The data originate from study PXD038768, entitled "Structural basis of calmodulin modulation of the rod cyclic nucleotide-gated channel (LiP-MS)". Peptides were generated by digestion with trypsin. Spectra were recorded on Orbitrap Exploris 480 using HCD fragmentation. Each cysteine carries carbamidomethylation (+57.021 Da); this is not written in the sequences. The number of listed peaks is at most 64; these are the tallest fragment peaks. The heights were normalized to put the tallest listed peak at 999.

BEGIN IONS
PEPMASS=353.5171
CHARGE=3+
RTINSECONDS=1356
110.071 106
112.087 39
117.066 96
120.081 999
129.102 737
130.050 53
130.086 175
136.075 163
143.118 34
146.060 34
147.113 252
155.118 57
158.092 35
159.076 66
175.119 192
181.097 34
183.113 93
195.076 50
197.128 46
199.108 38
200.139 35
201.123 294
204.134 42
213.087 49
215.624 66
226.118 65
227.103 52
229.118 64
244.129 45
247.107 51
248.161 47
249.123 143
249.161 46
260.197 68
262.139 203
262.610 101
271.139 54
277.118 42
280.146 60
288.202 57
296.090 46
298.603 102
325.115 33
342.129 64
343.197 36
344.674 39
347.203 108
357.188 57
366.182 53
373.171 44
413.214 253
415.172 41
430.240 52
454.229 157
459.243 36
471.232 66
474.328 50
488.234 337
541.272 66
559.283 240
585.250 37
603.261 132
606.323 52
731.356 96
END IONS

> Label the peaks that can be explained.
147.113 (y(1)), 262.139 (y(2)), 488.234 (y(4)), 603.261 (y(5)), 731.356 (y(6)), 366.182 (y(6)^2), 229.118 (b(2)), 129.102 (y(1)-H2O), 130.086 (y(1)-NH3), 244.129 (y(2)-H2O), 373.171 (y(3)-H2O), 585.250 (y(5)-H2O), 471.232 (y(8)-H2O^2), 201.123 (a(2)), 342.129 (internal DPE), 343.197 (internal VKD)

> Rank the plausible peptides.
VEVKDPEDK - 0.99